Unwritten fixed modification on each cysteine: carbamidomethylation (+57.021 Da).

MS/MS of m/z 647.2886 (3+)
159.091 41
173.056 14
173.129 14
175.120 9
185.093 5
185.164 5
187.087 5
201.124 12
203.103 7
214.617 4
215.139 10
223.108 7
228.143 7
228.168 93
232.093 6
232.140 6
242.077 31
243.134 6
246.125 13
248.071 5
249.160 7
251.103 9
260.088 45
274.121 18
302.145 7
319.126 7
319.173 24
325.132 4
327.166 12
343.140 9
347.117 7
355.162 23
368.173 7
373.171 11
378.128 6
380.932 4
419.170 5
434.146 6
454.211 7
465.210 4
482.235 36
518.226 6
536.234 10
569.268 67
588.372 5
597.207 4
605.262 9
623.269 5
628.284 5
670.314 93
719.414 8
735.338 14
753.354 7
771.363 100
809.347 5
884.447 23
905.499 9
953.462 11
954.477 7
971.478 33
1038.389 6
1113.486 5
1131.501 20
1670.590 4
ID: DGSLYSWCSLTTSYSGR
Est. probability: 0.99
Modifications: only the fixed ones
Share of listed intensity explained: 75%
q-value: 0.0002
Measured neutral mass: 1938.844 Da
Fragment assignments:
175.120,y1
232.140,y2
319.173,y3
482.235,y4
569.268,y5
670.314,y6
771.363,y7
884.447,y8
971.478,y9
1131.501,y10
173.056,b2
260.088,b3
373.171,b4
536.234,b5
623.269,b6
809.347,b7
302.145,y3-NH3
465.210,y4-NH3
753.354,y7-H2O
953.462,y9-H2O
242.077,b3-H2O
355.162,b4-H2O
518.226,b5-H2O
605.262,b6-H2O
1038.389,b9-H2O
232.093,a3
173.129,internal SL-CO
185.093,internal TT-H2O
201.124,internal SL
203.103,internal TT
215.139,internal LT
223.108,internal YS-CO
246.125,internal SW-CO
248.071,internal CS
251.103,internal YS
274.121,internal SW
347.117,internal WC
434.146,internal SWC
159.091,W immonium

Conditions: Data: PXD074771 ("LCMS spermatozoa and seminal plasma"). The origin of the sample is Equus caballus. Experimental condition: material: seminal plasma. The proteins underwent trypsin digestion. Run on Q Exactive HF, fragmented with HCD.